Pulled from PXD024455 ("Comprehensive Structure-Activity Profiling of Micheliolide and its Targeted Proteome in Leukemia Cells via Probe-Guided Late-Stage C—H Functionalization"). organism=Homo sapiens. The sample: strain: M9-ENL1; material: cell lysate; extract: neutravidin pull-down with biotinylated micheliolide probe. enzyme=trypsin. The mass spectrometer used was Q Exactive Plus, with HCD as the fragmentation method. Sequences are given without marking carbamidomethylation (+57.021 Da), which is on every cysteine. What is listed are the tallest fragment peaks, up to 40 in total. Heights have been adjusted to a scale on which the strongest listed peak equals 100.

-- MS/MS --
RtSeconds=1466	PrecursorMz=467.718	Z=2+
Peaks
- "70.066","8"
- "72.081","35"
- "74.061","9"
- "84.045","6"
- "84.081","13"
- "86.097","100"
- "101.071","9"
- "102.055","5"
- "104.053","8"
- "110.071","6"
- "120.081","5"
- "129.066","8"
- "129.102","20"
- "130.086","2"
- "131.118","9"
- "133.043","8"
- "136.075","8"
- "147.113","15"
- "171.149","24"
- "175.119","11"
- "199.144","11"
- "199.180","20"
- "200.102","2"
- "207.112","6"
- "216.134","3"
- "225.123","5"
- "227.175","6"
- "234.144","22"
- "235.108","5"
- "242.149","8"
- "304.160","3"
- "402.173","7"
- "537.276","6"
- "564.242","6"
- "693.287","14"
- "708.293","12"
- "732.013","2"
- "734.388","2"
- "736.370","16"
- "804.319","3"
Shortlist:
1) IQEMEER, probability 98%
Mods: none
Monoisotopic mass: 933.4226 Da
Bond coverage: 4 of 6
Protein's organism: Homo sapiens
Precursor neutral mass: 933.421 Da
Order taken from the database: I1-Q2, M4-E5
Assignments:
imm. E-H2O: 84.045
imm. L/I: 86.097
imm. Q: 101.071
imm. E: 102.055
imm. M: 104.053
y1: 175.119
b2-NH3: 225.123
b2: 242.149
y2: 304.160
y6-H2O++: 402.173
y4: 564.242
y5: 693.287
y6-NH3: 804.319